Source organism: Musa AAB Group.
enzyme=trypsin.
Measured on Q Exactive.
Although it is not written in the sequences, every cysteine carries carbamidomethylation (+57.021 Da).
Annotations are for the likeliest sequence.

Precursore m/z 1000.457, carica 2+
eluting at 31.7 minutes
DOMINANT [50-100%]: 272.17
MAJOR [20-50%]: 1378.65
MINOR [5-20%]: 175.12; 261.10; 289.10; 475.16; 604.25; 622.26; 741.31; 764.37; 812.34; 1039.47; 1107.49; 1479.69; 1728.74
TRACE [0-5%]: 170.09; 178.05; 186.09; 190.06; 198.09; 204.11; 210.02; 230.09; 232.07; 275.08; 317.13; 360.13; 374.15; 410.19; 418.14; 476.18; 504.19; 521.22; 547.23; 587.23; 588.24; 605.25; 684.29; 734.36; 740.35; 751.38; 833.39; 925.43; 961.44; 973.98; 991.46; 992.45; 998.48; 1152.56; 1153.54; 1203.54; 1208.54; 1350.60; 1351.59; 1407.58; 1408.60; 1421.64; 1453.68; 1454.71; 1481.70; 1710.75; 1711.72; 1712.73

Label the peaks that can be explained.
- 175.12: y1
- 272.17: y2
- 317.13: int MGQ
- 374.15: int GMGQ
- 504.19: b5-NH3
- 521.22: b5
- 547.23: y4
- 604.25: b6-H2O
- 605.25: b6-NH3
- 622.26: b6
- 684.29: y5
- 740.35: y13++
- 741.31: y6
- 812.34: y7
- 925.43: y8
- 961.44: b9
- 991.46: p-H2O++
- 1039.47: y9
- 1152.56: y10
- 1378.65: y12
- 1453.68: b14
- 1479.69: y13
- 1710.75: b16-H2O
- 1711.72: b16-NH3
- 1712.73: b16-NH3 isotope
- 1728.74: b16

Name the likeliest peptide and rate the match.
FGMGQTPEINLAGHCDPR
Estimated probability: 0.99

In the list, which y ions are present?
y1, y2, y4, y5, y6, y7, y8, y9, y10, y12 and y13.